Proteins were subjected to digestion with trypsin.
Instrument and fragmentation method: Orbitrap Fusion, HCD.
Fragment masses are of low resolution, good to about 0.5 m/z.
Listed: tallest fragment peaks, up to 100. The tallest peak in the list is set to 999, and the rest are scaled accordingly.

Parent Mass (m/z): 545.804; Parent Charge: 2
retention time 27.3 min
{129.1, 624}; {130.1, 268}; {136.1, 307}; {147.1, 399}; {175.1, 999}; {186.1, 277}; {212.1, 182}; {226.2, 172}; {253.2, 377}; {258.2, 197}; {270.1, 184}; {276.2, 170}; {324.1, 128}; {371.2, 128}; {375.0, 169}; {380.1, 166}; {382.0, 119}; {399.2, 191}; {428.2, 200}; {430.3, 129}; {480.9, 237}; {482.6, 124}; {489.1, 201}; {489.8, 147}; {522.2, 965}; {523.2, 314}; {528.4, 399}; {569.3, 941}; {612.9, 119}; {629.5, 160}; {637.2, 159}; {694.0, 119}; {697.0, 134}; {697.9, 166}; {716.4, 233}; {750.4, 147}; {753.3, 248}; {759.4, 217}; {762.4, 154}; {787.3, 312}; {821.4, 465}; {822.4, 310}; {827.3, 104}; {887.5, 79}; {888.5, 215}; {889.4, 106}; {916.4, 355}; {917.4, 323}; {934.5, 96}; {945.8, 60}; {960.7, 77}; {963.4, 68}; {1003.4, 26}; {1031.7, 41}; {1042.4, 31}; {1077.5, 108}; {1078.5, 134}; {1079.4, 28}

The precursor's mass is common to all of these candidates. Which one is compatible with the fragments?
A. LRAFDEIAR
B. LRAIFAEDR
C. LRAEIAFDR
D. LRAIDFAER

Option D. The b and y ions that match come to 6 for A, 8 for B, 6 for C and 12 for D.

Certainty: confident, 99%
Annotation: 175.1 is y1 | 253.2 is b2-NH3 | 270.1 is b2 | 324.1 is b3-NH3 | 375.0 is y3 | 522.2 is y4 | 523.2 is y4 M+1 | 569.3 is b5 | 637.2 is y5 | 716.4 is b6 | 750.4 is y6 | 759.4 is a7 | 787.3 is b7 | 821.4 is y7 | 822.4 is y7 M+1 | 916.4 is b8